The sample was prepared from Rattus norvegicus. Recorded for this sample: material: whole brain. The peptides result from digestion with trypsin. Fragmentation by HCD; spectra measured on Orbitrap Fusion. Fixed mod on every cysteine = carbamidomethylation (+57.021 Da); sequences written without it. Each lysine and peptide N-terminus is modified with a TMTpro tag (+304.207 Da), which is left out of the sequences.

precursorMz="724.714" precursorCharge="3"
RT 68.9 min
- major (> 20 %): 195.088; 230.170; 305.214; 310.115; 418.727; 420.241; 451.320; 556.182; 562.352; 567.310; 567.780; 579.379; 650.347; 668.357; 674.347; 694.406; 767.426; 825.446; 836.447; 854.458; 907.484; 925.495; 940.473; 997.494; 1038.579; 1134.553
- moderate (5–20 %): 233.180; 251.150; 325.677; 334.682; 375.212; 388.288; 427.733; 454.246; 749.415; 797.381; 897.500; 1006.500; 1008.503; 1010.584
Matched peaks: 451.320 = y1+ +K; 579.379 = y2+ +Q; 694.406 = y3+ +D; 825.446 = y4+ +M; 940.473 = y5+ +D; 997.494 = y6+ +G; 1134.553 = y7+ +H; 567.780 = y7++; 420.241 = b1+ +D; 567.310 = b2+ +F; 668.357 = b3+ +T; 767.426 = b4+ +V; 854.458 = b5+ +S; 925.495 = b6+ +A; 1038.579 = b7+ +L; 674.347 = b10++ +HGD; 797.381 = b12++ +MD; 562.352 = y2-NH3+; 650.347 = b3-H2O+; 749.415 = b4-H2O+; 836.447 = b5-H2O+; 907.484 = b6-H2O+; 897.500 = a6+; 1010.584 = a7+; 195.088 = internal HG; 251.150 = internal LH; 310.115 = internal HGD; 305.214 = tag ion
Candidate peptides:
1. DFTVSALHGDMDQK	near certain
Mods: only the fixed ones | Molecular formula: C82[13C]14H152N20[15N]4O30S | Share of listed intensity explained: 83% | Backbone bonds with an ion: 13 of 13 | Neutral mass: 2171.120 Da | Order not shown by the fragments: none